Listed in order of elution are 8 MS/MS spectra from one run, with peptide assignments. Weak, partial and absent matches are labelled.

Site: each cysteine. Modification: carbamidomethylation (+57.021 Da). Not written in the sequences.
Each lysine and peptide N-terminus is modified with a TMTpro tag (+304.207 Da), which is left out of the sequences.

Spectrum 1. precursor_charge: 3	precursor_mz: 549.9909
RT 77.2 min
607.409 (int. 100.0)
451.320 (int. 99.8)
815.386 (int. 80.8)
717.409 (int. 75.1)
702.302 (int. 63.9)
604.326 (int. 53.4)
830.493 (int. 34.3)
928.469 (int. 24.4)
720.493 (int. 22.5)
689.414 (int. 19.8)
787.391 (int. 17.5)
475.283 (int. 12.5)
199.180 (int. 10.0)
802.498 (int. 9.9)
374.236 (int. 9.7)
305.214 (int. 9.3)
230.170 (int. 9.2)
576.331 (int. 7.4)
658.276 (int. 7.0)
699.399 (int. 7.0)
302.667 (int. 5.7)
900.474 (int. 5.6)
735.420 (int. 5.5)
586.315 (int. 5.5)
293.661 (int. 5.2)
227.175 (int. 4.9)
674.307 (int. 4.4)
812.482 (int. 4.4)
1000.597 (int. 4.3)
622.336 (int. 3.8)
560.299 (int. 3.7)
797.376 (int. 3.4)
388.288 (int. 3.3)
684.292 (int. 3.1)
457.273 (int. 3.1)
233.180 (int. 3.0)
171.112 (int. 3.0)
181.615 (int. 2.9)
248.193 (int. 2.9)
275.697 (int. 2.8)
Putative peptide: S[+79.9663]TELLLGVK [likely, 80%] or ST[+79.9663]ELLLGVK [unlikely, 15%]
These differ only in where the modification sits.
Measured neutral mass: 1646.951 Da
Fragment ions under the best match: y3 = 607.409, y1 = 451.320, b4 = 815.386, b4-H3PO4 = 717.409, b3 = 702.302, b3-H3PO4 = 604.326, b5-H3PO4 = 830.493, b5 = 928.469, y4 = 720.493, a4 = 787.391, b2-H3PO4 = 475.283, int(LL-CO) = 199.180, intact tag = 305.214, a5 = 900.474, int(LL) = 227.175, a3 = 674.307, b7-H3PO4 = 1000.597, b4-H2O = 797.376, b3-H2O = 684.292, int(LG) = 171.112, y2(2+) = 275.697

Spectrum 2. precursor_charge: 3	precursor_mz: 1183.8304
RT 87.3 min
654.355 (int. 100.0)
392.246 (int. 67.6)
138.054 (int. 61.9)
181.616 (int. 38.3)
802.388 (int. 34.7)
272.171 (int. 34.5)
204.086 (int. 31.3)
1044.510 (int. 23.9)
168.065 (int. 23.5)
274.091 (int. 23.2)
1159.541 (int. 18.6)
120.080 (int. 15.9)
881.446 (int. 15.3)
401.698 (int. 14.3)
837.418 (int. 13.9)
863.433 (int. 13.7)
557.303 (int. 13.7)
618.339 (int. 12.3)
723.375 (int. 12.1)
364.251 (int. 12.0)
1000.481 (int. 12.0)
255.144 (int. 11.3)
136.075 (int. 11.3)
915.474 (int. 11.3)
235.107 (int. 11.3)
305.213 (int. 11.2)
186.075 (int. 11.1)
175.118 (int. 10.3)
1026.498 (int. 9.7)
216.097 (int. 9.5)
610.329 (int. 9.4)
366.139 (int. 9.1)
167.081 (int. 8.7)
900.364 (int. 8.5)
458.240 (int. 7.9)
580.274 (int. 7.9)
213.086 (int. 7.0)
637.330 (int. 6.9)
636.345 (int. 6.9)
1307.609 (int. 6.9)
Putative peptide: SPES[+79.9663]DLEDFSDETNTENLYGTS[+79.9663]PPSTPR [probable, 90%]
Elemental formula: C137[13C]7H220N34[15N]2O64P2; Measured neutral mass: 3548.469 Da
Fragment ions: y6 = 654.355, b1 = 392.246, b5-H3PO4 = 802.388, y2 = 272.171, b7-H3PO4 = 1044.510, b8-H3PO4 = 1159.541, immonium F = 120.080, y9-H3PO4 = 881.446, y5 = 557.303, b3 = 618.339, y7-H3PO4 = 723.375, a1 = 364.251, y2-NH3 = 255.144, immonium Y = 136.075, b6-H3PO4 = 915.474, int(FS) = 235.107, intact tag = 305.213, y1 = 175.118, int(TN) = 216.097, b5 = 900.364, y6-NH3 = 637.330, y6-H2O = 636.345

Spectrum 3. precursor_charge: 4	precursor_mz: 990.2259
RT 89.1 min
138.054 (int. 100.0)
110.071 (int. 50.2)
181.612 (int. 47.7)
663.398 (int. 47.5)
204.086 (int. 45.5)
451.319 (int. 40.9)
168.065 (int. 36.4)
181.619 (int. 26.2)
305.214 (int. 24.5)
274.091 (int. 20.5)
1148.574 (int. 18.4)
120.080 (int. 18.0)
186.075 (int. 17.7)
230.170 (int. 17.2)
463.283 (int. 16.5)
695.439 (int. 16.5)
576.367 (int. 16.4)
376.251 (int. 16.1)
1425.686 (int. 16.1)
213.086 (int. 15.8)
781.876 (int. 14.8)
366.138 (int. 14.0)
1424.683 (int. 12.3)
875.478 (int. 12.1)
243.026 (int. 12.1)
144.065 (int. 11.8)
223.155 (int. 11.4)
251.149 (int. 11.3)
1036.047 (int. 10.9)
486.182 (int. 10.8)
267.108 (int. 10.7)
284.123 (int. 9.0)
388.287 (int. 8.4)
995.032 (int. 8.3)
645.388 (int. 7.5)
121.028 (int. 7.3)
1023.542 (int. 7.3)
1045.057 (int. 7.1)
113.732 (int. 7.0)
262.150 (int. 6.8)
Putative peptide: ASLSPDASDFEHITAET[+79.9663]PSRPLSSTS[+79.9663]NPFK [unlikely, 10%] or ASLSPDASDFEHITAET[+79.9663]PSRPLS[+79.9663]STSNPFK [unlikely, 5%] or ASLSPDASDFEHITAETPSRPLS[+79.9663]STS[+79.9663]NPFK [unlikely, 5%] or ASLSPDASDFEHITAET[+79.9663]PSRPLSS[+79.9663]TSNPFK [unlikely, 5%]
These differ only in where the modification sits.
Measured neutral mass: 3956.874 Da
Fragment ions under the best match: immonium H = 110.071, b4 = 663.398, y1 = 451.319, intact tag = 305.214, b9 = 1148.574, immonium F = 120.080, b2 = 463.283, y3 = 695.439, b3 = 576.367, b1 = 376.251, b11 13C = 1425.686, b11 = 1424.683, b6 = 875.478, int(PDASD) = 486.182, int(PDA) = 284.123, b4-H2O = 645.388

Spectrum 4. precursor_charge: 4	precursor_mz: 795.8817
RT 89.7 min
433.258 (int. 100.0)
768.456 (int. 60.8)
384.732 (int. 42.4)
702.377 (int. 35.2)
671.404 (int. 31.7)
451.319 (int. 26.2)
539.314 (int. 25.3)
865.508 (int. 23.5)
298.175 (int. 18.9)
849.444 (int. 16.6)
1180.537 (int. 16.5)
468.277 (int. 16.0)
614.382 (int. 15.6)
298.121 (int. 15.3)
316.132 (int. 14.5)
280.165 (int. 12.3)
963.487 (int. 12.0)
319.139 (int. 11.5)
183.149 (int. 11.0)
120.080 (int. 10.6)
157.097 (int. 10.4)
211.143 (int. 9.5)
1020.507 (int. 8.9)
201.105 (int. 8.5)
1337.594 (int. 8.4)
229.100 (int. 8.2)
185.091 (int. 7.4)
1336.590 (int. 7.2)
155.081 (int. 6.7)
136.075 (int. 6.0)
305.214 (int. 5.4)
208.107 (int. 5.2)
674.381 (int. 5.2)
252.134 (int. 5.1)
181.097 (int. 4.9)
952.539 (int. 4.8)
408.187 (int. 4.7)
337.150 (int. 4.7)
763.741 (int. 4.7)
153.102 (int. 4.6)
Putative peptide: YAYFNGCSS[+79.9663]PTAPLSPMSPPGYK [possible, 40%] or YAYFNGCSSPTAPLS[+79.9663]PMSPPGYK [possible, 40%] or YAYFNGCS[+79.9663]SPTAPLSPMSPPGYK [unlikely, 10%] or YAYFNGCSSPT[+79.9663]APLSPMSPPGYK [unlikely, 5%]
These differ only in where the modification sits.
Measured neutral mass: 3179.498 Da
Fragment ions under the best match: y5(2+) = 433.258, y4 = 768.456, y4(2+) = 384.732, b3 = 702.377, y3 = 671.404, y1 = 451.319, b2 = 539.314, y5 = 865.508, int(PLS) = 298.175, b4 = 849.444, b7 = 1180.537, b1 = 468.277, y2 = 614.382, int(SPM-H2O) = 298.121, int(SPM) = 316.132, int(PLS-H2O) = 280.165, b5 = 963.487, int(FNG) = 319.139, int(PL-CO) = 183.149, immonium F = 120.080, int(SP-CO) = 157.097, int(PL) = 211.143, b6 = 1020.507, int(PM-CO) = 201.105, b9-H3PO4 13C = 1337.594, int(PM) = 229.100, int(SP) = 185.091, b9-H3PO4 = 1336.590, int(PG) = 155.081, immonium Y = 136.075, intact tag = 305.214, a3 = 674.381, int(PPG) = 252.134, y6 = 952.539

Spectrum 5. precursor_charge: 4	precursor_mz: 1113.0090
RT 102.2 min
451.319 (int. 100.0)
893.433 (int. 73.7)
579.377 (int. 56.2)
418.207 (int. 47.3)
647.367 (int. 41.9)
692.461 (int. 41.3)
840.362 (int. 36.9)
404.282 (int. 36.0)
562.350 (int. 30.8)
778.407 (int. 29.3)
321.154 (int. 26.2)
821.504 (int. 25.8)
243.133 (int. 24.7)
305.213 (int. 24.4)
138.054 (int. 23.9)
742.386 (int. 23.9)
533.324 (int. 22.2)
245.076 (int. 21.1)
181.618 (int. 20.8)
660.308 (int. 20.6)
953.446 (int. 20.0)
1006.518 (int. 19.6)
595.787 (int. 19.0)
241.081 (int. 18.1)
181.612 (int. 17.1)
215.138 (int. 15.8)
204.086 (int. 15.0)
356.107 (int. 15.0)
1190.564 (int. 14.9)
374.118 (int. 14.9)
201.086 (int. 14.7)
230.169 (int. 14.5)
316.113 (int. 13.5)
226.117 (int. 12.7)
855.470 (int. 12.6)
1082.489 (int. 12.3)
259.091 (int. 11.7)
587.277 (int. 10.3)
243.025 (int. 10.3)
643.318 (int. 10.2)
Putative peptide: VENMDIS[+79.9663]DEEEGGAPPPGS[+79.9663]PQVLEEDEAELELQK [probable, 90%]
Elemental formula: C170[13C]14H294N40[15N]4O76P2S; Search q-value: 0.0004; Measured neutral mass: 4448.007 Da
Fragment ions: y1 = 451.319, b5 = 893.433, y2 = 579.377, b3 = 647.367, y3 = 692.461, b1 = 404.282, y2-NH3 = 562.350, b4 = 778.407, y4 = 821.504, int(LE) = 243.133, intact tag = 305.213, b2 = 533.324, int(DE) = 245.076, b6 = 1006.518, int(EE-H2O) = 241.081, int(LE-CO) = 215.138, int(DEE-H2O) = 356.107, b8-H3PO4 = 1190.564, int(DEE) = 374.118, int(EA) = 201.086, int(EEG) = 316.113, int(PQ) = 226.117, int(EE) = 259.091

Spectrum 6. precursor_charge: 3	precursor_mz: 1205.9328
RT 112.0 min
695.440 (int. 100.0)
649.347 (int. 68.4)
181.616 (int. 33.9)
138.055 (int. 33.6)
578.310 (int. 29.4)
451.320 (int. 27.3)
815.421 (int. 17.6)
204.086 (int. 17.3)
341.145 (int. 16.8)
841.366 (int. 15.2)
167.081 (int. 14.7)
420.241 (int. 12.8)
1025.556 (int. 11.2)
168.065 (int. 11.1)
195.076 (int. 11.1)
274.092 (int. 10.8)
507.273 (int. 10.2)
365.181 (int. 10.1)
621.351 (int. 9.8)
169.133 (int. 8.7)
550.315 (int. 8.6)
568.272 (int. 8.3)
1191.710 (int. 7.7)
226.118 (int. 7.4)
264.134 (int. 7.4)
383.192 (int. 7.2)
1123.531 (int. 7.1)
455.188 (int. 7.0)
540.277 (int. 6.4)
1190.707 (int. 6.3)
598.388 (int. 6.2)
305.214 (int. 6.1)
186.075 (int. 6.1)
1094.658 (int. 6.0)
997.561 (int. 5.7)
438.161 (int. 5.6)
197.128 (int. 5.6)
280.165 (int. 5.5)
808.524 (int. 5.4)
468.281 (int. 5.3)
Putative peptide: DSAAPS[+79.9663]PIPGADNLSADPVVS[+79.9663]PPTSIPFK [likely, 70%] or DSAAPS[+79.9663]PIPGADNLS[+79.9663]ADPVVSPPTSIPFK [unlikely, 15%]
These differ only in where the modification sits.
Measured neutral mass: 3614.777 Da
Fragment ions under the best match: y3 = 695.440, b4 = 649.347, b3 = 578.310, y1 = 451.320, b6-H3PO4 = 815.421, int(PGAD) = 341.145, b1 = 420.241, b8-H3PO4 = 1025.556, b2 = 507.273, a4 = 621.351, int(PV-CO) = 169.133, a3 = 550.315, int(PGADNL) = 568.272, y8 13C = 1191.710, int(PGA) = 226.118, int(ADPV) = 383.192, b8 = 1123.531, int(PGADN) = 455.188, y8 = 1190.707, y2 = 598.388, intact tag = 305.214, int(PV) = 197.128, y4 = 808.524

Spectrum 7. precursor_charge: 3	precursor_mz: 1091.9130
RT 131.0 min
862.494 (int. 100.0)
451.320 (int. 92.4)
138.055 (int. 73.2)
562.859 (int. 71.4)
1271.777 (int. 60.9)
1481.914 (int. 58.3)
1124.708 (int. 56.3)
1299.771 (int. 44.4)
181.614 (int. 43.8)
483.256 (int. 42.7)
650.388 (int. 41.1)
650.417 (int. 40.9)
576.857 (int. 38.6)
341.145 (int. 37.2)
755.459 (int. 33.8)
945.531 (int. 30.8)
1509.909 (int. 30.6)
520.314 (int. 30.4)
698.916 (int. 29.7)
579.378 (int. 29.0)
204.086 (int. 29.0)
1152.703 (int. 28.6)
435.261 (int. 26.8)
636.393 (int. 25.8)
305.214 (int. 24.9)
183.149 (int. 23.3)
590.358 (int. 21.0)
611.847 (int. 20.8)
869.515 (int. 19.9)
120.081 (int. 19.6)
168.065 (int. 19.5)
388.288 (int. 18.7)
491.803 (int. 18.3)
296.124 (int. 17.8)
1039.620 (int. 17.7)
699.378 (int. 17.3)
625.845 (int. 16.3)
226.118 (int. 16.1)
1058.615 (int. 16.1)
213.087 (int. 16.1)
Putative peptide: ERPIS[+79.9663]LGIFPLPAGDGLLT[+79.9663]PDAQK [confident, 99%]
Elemental formula: C130[13C]14H237N31[15N]4O46P2; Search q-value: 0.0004; Measured neutral mass: 3272.717 Da
Fragment ions: y5 = 862.494, y1 = 451.320, b9-H3PO4 = 1299.771, b9-H3PO4(2+) = 650.388, y3 = 650.417, b8-H3PO4(2+) = 576.857, int(PAGD) = 341.145, b11-H3PO4(2+) = 755.459, y6-H3PO4 = 945.531, b11-H3PO4 = 1509.909, b7-H3PO4(2+) = 520.314, b10-H3PO4(2+) = 698.916, y2 = 579.378, b8-H3PO4 = 1152.703, b5-H3PO4(2+) = 435.261, intact tag = 305.214, b2 = 590.358, b5-H3PO4 = 869.515, immonium F = 120.081, b6-H3PO4(2+) = 491.803, b7-H3PO4 = 1039.620, b9(2+) = 699.378, b8(2+) = 625.845, int(PAG) = 226.118, y7-H3PO4 = 1058.615, int(PD) = 213.087

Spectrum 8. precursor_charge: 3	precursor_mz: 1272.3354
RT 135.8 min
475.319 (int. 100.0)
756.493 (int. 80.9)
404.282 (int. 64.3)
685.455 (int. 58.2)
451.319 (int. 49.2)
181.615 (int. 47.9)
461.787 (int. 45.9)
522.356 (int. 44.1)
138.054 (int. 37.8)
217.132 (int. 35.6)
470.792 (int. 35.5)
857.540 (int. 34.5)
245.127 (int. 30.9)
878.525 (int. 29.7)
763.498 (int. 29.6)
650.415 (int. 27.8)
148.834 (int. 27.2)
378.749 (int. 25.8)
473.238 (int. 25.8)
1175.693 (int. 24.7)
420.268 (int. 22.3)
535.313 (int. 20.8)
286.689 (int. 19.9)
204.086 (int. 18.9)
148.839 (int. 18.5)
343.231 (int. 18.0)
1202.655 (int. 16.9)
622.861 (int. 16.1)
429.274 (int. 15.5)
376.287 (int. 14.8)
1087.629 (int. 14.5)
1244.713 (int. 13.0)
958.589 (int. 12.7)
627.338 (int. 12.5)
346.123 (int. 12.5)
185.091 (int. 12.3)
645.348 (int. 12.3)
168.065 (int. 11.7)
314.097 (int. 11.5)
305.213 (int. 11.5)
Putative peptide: VAPLATTEDSLASIPFIDEPTS[+79.9663]PSIDLQAK [probable, 95%]
Elemental formula: C155[13C]14H275N34[15N]4O58P; Measured neutral mass: 3813.984 Da
Fragment ions: b2 = 475.319, b5 = 756.493, b1 = 404.282, b4 = 685.455, y1 = 451.319, y2 = 522.356, int(PF-CO) = 217.132, b6 = 857.540, int(PF) = 245.127, y5 = 878.525, y4 = 763.498, y3 = 650.415, int(PFID) = 473.238, y8 = 1175.693, b9 = 1202.655, y9-H3PO4(2+) = 622.861, a1 = 376.287, b8 = 1087.629, y9-H3PO4 = 1244.713, b7 = 958.589, int(TED) = 346.123, int(PS) = 185.091, intact tag = 305.213

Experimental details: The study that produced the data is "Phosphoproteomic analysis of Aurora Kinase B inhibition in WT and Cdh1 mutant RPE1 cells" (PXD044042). Taxon: Homo sapiens. The study asks how inhibition of Aurora kinase B with barasertib changes protein phosphorylation in wild-type and Cdh1 mutant RPE1 cells. Conditions were multiplexed with TMT16 labelling, and phosphopeptides were enriched and analysed; both runs hold the pooled labelled mix. The protein sample was treated with trypsin for digestion. Instrument: Orbitrap Eclipse; fragmentation: HCD.